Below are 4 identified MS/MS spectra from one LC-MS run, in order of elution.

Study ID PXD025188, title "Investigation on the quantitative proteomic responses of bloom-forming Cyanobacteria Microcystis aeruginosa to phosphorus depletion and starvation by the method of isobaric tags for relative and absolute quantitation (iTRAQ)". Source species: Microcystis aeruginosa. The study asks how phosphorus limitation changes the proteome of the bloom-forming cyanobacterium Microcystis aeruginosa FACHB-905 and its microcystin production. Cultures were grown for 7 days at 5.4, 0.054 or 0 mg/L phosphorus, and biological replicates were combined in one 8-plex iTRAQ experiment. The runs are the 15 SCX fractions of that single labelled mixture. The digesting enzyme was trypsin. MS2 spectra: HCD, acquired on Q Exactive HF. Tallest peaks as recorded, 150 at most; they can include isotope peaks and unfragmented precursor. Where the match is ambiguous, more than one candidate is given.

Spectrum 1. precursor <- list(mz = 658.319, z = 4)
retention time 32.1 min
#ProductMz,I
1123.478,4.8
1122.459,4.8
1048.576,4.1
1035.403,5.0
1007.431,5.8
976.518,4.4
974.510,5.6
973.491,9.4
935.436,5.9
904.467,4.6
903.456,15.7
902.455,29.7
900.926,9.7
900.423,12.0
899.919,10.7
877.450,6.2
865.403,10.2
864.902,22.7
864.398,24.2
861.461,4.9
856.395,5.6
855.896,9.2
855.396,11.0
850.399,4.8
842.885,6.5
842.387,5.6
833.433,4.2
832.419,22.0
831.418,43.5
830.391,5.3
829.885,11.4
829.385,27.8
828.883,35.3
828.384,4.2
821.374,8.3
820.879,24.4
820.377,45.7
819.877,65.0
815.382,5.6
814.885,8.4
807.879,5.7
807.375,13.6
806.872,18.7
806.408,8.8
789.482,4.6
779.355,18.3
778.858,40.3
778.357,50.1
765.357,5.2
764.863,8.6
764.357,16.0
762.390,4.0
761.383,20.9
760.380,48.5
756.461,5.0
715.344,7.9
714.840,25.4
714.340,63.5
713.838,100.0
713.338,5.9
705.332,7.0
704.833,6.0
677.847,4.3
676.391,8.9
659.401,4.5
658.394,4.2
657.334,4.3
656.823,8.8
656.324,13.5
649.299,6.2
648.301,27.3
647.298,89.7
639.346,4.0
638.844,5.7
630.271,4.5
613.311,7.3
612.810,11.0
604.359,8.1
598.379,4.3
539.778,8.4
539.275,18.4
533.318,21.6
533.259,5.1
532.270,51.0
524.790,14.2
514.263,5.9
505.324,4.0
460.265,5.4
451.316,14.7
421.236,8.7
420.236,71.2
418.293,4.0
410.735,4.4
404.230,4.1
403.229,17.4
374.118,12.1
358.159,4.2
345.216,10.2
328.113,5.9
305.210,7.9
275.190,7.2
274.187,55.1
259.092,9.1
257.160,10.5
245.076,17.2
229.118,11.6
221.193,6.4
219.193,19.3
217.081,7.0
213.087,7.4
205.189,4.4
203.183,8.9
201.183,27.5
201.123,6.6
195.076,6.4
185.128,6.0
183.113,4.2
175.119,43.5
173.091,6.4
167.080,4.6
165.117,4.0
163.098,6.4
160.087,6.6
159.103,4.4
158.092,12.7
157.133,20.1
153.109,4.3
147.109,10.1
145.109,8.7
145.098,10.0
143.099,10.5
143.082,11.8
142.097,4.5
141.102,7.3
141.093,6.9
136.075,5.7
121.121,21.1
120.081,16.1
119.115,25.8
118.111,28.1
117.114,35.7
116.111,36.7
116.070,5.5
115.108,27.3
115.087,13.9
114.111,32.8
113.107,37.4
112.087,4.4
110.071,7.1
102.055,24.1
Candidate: (+304.21)-DIASDRDFSDETAAAIDEEVR at M+1
ID confidence: 99%
Alternative assignments: none
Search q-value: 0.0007; Neutral mass: 2629.247 Da (M+1 peak)
Interpreted peaks: 102.055: Imm-E, 112.087: Imm-R-17, 113.107: reporter, 114.111: reporter, 115.087: int(AA-28), 115.108: reporter, 116.111: reporter, 117.114: reporter, 118.111: reporter, 119.115: reporter, 121.121: reporter, 143.082: int(AA), 157.133: int(IA-28), 158.092: y1-17, 173.091: int(TA), 175.119: y1, 185.128: int(IA), 201.123: int(ID-28), 217.081: int(DE-28), 229.118: int(ID), 245.076: int(DE), 257.160: y2-17, 259.092: int(EE), 274.187: y2, 275.190: y2+i, 305.210: cleaved tag, 358.159: int(IDE), 374.118: int(DEE), 403.229: y3, 404.230: y3+i, 420.236: b1, 421.236: b1+i, 505.324: a2, 514.263: y4-18, 532.270: y4, 533.318: b2, 539.275: b7^2, 539.778: b7^2+i, 604.359: b3, 612.810: b8^2, 613.311: b8^2+i, 630.271: y5-17, 647.298: y5, 648.301: y5+i, 649.299: y5+2i, 656.324: b9^2, 656.823: b9^2+i, 704.833: b10-18^2, 705.332: b10-17^2, 713.838: b10^2, 714.340: b10^2+i, 714.840: b10^2+2i, 715.344: b10^2+3i, 760.380: y6, 761.383: y6+i, 762.390: y6+2i, 778.357: b11^2, 778.858: b11^2+i, 779.355: b11^2+2i, 819.877: b12-18^2, 820.377: b12-18^2+i, 820.879: b12-18^2+2i, 821.374: b12-18^2+3i, 828.883: b12^2, 829.385: b12^2+i, 829.885: b12^2+2i, 830.391: b12^2+3i, 831.418: y7, 832.419: y7+i, 855.396: b13-18^2, 855.896: b13-18^2+i, 856.395: b13-18^2+2i, 864.398: b13^2, 864.902: b13^2+i, 865.403: b13^2+2i, 899.919: b14^2, 900.423: b14^2+i, 900.926: b14^2+2i, 902.455: y8, 903.456: y8+i, 904.467: y8+2i, 935.436: b15^2, 973.491: y9

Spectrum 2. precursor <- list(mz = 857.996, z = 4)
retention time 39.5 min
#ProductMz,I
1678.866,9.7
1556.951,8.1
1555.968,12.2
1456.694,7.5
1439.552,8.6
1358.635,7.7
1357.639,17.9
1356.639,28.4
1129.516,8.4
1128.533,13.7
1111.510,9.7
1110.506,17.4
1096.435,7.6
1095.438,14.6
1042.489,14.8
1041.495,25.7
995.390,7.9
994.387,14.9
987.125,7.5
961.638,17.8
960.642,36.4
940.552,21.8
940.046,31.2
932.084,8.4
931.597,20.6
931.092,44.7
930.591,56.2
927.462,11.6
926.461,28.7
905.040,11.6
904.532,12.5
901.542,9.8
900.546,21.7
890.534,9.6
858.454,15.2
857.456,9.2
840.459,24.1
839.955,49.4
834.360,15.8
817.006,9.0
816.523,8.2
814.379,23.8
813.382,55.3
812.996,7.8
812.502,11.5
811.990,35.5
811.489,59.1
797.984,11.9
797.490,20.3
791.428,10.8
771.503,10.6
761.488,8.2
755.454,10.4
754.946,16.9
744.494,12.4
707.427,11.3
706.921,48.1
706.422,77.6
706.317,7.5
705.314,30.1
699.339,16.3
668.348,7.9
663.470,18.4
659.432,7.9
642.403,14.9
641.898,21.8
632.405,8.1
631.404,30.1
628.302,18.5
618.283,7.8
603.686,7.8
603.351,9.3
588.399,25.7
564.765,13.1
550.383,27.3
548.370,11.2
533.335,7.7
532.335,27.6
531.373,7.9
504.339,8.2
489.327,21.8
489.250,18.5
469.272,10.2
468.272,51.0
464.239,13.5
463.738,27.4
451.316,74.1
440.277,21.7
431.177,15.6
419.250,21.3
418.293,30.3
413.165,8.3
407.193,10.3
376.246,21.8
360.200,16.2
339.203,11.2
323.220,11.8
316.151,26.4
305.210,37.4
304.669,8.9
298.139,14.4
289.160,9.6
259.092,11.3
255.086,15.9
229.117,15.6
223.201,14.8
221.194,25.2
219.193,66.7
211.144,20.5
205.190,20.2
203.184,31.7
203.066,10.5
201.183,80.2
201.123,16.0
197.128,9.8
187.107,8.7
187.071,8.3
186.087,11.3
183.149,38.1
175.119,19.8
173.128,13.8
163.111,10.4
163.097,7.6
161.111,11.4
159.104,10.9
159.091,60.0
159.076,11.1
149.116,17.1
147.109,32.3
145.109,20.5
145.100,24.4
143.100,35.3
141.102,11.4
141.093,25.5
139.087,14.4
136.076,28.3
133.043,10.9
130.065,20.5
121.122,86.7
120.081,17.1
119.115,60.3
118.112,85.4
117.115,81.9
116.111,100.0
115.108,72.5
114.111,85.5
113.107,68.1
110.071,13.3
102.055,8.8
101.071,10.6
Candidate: (+304.21)-YC(+57.02)ANIDSLDVLPIQK(+304.21)EPSILVK(+304.21) at M+1
ID confidence: 99%
Alternative assignments: none
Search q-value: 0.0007; Neutral mass: 3427.955 Da (M+1 peak)
Interpreted peaks: 101.071: Imm-Q, 102.055: Imm-E, 113.107: reporter, 114.111: reporter, 115.108: reporter, 116.111: reporter, 117.115: reporter, 118.112: reporter, 119.115: reporter, 121.122: reporter, 133.043: Imm-C(cam), 136.076: Imm-Y, 298.139: int(IDS-18), 305.210: cleaved tag, 316.151: int(IDS), 339.203: int(PIQ), 431.177: int(DSLD), 440.277: a1, 451.316: y1, 468.272: b1, 469.272: b1+i, 550.383: y2, 628.302: b2, 663.470: y3, 699.339: b3, 761.488: y8^2, 771.503: int(PIQK(+304.21)), 813.382: b4, 814.379: b4+i, 816.523: y9-18^2, 817.006: y9-17^2, 900.546: int(PIQK(+304.21)E), 901.542: int(PIQK(+304.21)E)+i, 926.461: b5, 927.462: b5+i, 930.591: y11^2, 931.092: y11^2+i, 931.597: y11^2+2i, 960.642: y6, 961.638: y6+i, 987.125: y12^2, 1041.495: b6, 1042.489: b6+i, 1110.506: b7-18, 1111.510: b7-18+i, 1128.533: b7, 1356.639: b9, 1357.639: b9+i, 1358.635: b9+2i

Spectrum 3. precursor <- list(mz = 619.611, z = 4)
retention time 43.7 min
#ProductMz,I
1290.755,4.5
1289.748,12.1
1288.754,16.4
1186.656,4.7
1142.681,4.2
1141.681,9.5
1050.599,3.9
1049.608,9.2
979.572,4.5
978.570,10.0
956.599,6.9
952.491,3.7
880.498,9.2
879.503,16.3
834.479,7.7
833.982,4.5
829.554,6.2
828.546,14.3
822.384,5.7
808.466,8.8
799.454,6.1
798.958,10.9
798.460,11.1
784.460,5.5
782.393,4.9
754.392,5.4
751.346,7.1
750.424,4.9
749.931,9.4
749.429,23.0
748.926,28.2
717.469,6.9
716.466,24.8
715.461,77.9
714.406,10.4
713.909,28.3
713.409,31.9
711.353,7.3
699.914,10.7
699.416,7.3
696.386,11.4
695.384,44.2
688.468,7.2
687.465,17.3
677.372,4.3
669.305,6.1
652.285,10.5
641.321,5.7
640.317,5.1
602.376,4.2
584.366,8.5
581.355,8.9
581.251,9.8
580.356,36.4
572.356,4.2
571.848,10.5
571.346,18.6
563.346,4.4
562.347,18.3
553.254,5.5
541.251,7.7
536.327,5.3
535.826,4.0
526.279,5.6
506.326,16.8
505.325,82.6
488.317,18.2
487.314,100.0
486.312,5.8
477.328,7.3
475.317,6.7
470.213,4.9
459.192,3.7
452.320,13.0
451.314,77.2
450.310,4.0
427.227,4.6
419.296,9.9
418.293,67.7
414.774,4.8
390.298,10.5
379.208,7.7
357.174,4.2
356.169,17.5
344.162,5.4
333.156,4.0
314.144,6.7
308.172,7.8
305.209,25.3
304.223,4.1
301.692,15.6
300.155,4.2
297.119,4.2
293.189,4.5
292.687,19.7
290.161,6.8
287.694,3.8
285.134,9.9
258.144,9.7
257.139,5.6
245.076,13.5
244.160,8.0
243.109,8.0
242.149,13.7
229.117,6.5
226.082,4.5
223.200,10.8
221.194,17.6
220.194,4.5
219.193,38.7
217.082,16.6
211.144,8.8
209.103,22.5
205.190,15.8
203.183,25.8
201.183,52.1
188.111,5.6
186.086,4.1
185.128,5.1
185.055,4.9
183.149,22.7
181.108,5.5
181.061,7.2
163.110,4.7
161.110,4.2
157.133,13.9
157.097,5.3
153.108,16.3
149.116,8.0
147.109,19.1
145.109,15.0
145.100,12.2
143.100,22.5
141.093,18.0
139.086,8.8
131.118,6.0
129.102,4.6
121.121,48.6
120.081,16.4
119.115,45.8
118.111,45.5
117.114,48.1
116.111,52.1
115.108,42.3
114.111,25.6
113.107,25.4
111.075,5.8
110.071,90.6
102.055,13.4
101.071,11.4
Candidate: (+304.21)-LSPIIQNAFHAVAIDEK(+304.21) at M+1
ID confidence: 99%
Alternative assignments: none
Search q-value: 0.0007; Neutral mass: 2474.415 Da (M+1 peak)
Interpreted peaks: 101.071: Imm-Q, 102.055: Imm-E, 110.071: Imm-H, 111.075: Imm-H+i, 113.107: reporter, 114.111: reporter, 115.108: reporter, 116.111: reporter, 117.114: reporter, 118.111: reporter, 119.115: reporter, 121.121: reporter, 157.133: int(AI-28), 181.108: int(HA-28), 183.149: int(PI-28), 185.128: int(AI), 186.086: int(NA), 209.103: int(HA), 211.144: int(PI), 217.082: int(DE-28), 229.117: int(ID), 242.149: int(IQ), 243.109: int(QN), 245.076: int(DE), 257.139: int(FH-28), 285.134: int(FH), 300.155: int(AID), 305.209: cleaved tag, 308.172: int(HAV), 314.144: int(QNA), 333.156: int(NAF), 356.169: int(AFH), 357.174: int(AFH)+i, 379.208: int(HAVA), 390.298: a1, 418.293: b1, 419.296: b1+i, 427.227: int(IQNA), 451.314: y1, 452.320: y1+i, 470.213: int(NAFH), 477.328: a2, 487.314: b2-18, 488.317: b2-18+i, 505.325: b2, 506.326: b2+i, 562.347: y2-18, 563.346: y2-18+i, 580.356: y2, 581.355: y2+i, 584.366: b3-18, 602.376: b3, 677.372: y3-18, 687.465: a4, 688.468: a4+i, 695.384: y3, 696.386: y3+i, 713.409: b10^2, 713.909: b10^2+i, 714.406: b10^2+2i, 715.461: b4, 716.466: b4+i, 717.469: b4+2i, 748.926: b11^2, 749.429: b11^2+i, 749.931: b11^2+2i, 798.460: b12^2, 798.958: b12^2+i, 799.454: b12^2+2i, 808.466: y4, 828.546: b5, 829.554: b5+i, 833.982: b13^2, 834.479: b13^2+i, 879.503: y5, 956.599: b6, 978.570: y6, 979.572: y6+i, 1049.608: y7, 1141.681: b8, 1142.681: b8+i, 1186.656: y8, 1288.754: b9, 1289.748: b9+i, 1290.755: b9+2i

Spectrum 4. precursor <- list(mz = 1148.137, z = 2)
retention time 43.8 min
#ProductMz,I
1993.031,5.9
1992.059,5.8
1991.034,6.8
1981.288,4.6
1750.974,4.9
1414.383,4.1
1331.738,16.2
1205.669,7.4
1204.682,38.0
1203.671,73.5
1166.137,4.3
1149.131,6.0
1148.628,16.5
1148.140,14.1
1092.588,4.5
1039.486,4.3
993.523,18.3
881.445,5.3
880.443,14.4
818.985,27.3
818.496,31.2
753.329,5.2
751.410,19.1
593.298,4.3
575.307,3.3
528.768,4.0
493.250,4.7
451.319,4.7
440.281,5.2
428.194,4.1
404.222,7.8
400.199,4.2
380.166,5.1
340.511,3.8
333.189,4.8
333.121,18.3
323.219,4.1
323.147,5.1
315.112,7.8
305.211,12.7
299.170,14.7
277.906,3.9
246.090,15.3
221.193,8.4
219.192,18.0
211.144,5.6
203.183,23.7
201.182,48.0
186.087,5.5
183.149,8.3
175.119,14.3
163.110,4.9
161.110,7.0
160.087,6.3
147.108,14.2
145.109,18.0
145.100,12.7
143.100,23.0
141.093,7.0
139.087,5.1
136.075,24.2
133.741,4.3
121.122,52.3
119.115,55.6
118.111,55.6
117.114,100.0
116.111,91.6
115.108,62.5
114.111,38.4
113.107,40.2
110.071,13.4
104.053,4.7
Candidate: MNSIVDK(+304.21)PIIEALYAASR
ID confidence: 99%
Alternative assignments: none
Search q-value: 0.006; Neutral mass: 2294.259 Da
Interpreted peaks: 104.053: Imm-M, 113.107: reporter, 114.111: reporter, 115.108: reporter, 116.111: reporter, 117.114: reporter, 118.111: reporter, 119.115: reporter, 121.122: reporter, 136.075: Imm-Y, 175.119: y1, 183.149: int(PI-28), 211.144: int(PI), 246.090: b2, 305.211: cleaved tag, 315.112: b3-18, 333.121: b3, 333.189: y3, 404.222: y4, 428.194: b4-18, 751.410: y7, 818.496: y12^2, 880.443: y8, 881.445: y8+i, 993.523: y9, 1092.588: b7, 1148.140: precursor^2, 1203.671: y11, 1204.682: y11+i, 1750.974: y13